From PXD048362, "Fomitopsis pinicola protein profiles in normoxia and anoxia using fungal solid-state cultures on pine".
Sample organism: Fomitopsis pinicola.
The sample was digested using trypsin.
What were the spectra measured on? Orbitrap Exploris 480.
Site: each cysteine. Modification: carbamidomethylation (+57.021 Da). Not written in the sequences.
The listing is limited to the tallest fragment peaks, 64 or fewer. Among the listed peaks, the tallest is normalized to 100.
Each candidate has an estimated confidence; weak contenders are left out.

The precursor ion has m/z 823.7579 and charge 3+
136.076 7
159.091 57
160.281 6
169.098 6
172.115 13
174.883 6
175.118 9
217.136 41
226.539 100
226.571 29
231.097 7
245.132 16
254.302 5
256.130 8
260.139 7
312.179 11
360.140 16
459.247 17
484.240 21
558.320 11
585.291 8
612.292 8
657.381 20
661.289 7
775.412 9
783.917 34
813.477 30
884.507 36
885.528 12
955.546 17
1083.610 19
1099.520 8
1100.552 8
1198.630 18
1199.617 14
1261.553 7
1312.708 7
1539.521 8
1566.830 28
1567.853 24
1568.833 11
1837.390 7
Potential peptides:
1. MIWTEELPASLDQAAGVVVFHR [near certain]
Modified residues: none
Monoisotopic mass: 2468.2522 Da
Mass error: -0.1 ppm
Explained intensity: 60%
Cleavages seen: 13 of 21
Observed mass: 2468.252 Da
Identified fragments: 159.091 = W immonium; 169.098 = internal PA; 175.118 = y1; 217.136 = a2; 231.097 = internal TE; 245.132 = b2; 256.130 = internal PAS; 312.179 = y2; 360.140 = internal TEE; 459.247 = y3; 484.240 = internal PASLD; 558.320 = y4; 657.381 = y5; 661.289 = b5; 775.412 = y15-NH3 2+; 783.917 = y15 2+; 813.477 = y7; 884.507 = y8; 955.546 = y9; 1083.610 = y10; 1198.630 = y11; 1566.830 = y15